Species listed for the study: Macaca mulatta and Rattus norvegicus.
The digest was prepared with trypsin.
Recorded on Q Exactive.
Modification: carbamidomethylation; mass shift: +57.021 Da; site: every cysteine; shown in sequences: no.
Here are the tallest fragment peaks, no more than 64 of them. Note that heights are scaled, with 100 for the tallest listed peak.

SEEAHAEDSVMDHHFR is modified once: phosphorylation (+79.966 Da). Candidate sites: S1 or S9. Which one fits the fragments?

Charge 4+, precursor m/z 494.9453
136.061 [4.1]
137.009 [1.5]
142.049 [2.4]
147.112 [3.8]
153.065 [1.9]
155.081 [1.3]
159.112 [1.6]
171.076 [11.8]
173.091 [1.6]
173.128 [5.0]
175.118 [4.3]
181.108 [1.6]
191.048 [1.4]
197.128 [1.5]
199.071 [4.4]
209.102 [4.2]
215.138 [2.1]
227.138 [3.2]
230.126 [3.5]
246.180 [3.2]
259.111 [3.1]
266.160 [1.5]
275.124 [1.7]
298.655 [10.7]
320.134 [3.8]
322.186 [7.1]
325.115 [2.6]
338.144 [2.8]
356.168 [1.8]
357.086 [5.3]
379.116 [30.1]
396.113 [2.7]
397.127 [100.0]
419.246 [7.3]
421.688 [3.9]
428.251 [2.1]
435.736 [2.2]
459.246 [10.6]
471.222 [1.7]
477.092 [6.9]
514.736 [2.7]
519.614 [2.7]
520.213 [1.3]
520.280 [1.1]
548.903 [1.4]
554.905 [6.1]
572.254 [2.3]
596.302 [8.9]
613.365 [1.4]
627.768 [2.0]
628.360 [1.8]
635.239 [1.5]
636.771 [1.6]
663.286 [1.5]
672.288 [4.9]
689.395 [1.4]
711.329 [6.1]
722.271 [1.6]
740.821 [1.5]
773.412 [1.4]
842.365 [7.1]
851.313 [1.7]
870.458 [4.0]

site: S1 | peptide: S(ph)EEAHAEDSVMDHHFR. Judged by y8^2+ at 514.736, y9^2+ at 572.254 and y11^2+ at 672.288, the fit is to S1 and not to S9.

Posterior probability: 0.99
Matched peaks: 175.118 [y1], 199.071 [b2-H3PO4], 230.126 [y3^2+], 298.655 [y4^2+], 320.134 [int. EAH-H2O], 322.186 [y2], 338.144 [int. EAH], 356.168 [y5^2+], 421.688 [y6^2+], 459.246 [y3], 471.222 [y7^2+], 514.736 [y8^2+], 572.254 [y9^2+], 596.302 [y4], 627.768 [y10-H2O^2+], 636.771 [y10^2+], 663.286 [y11-H2O^2+], 672.288 [y11^2+], 711.329 [y5], 740.821 [y12^2+], 842.365 [y6], 851.313 [b8-H3PO4]